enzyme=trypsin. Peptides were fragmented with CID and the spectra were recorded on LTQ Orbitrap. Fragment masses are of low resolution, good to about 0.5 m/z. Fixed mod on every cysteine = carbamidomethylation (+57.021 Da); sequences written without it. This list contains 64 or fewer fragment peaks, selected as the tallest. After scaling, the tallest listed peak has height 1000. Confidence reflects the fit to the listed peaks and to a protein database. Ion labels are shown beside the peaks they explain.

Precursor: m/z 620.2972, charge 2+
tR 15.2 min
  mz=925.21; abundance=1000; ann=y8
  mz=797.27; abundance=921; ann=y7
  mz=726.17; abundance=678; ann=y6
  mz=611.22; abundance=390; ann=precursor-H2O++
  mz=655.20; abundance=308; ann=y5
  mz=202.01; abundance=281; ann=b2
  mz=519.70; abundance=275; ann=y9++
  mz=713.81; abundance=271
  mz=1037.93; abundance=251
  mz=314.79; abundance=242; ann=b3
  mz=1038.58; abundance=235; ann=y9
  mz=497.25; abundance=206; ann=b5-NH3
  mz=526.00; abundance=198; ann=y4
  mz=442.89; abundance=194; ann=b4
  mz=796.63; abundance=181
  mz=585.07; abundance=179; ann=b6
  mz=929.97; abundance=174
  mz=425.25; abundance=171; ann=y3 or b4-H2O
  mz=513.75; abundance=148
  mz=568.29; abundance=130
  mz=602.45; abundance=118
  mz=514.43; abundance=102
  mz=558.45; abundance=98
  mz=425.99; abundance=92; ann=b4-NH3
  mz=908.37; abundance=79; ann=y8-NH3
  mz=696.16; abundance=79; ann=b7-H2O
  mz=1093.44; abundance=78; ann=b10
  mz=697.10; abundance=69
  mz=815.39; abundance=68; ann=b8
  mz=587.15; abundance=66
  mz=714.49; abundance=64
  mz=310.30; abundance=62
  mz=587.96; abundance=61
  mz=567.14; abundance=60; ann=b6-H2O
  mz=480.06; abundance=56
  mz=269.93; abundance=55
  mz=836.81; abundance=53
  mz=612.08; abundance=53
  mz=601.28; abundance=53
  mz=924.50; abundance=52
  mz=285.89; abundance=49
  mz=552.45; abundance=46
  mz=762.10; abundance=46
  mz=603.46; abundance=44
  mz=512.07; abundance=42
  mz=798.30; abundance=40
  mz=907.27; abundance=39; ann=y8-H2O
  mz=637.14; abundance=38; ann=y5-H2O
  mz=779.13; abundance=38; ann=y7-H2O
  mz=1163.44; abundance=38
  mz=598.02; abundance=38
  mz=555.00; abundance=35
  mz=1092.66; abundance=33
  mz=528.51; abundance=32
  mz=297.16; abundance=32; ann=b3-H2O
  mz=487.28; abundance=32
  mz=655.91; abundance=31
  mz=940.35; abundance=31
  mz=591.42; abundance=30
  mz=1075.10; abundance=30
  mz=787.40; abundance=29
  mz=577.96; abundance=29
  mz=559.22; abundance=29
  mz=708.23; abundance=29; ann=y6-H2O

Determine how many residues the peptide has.
The peptide has 11 residues.

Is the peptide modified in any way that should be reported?
Modifications to report: none.

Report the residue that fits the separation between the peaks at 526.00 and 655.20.
Peak-to-peak difference 129.20; matches glutamate (E), residue mass 129.04.

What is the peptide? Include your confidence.
SNIQAAETDYK
Assignment confidence: 99%